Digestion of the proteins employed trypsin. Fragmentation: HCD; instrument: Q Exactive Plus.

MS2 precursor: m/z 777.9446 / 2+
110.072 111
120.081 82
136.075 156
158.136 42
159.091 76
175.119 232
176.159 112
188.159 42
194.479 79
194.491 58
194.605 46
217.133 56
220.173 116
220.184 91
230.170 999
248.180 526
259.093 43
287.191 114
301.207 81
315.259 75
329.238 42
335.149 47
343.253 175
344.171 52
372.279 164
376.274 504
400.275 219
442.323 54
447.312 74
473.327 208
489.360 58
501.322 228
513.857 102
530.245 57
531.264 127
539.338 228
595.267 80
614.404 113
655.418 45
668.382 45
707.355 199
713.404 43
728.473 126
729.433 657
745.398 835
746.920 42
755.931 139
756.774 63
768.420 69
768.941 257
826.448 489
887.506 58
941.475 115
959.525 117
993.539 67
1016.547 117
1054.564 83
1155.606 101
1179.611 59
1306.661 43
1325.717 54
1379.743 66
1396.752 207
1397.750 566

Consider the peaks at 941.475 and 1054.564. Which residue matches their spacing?
The spacing comes out at 113.089. That corresponds to leucine or isoleucine (L/I), residue mass 113.084.

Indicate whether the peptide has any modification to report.
Yes (a TMT 6/10/11-plex tag on the N-terminus and a TMT 6/10/11-plex tag on K10).

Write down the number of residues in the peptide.
10 residues.

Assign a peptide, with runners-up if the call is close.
{"[TMT6plex]-GLTLDGTEYK[TMT6plex]": "99%"}

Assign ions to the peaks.
136.08 (Y immonium), 230.17 (cleaved tag), 287.19 (b1), 372.28 (a2), 376.27 (y1), 400.28 (b2), 473.33 (a3), 501.32 (b3), 539.34 (y2), 614.40 (b4), 668.38 (y3), 729.43 (b5), 768.94 (prec-H2O^2+), 826.45 (y5), 887.51 (b7), 941.48 (y6), 1016.55 (b8), 1054.56 (y7), 1155.61 (y8), 1179.61 (b9)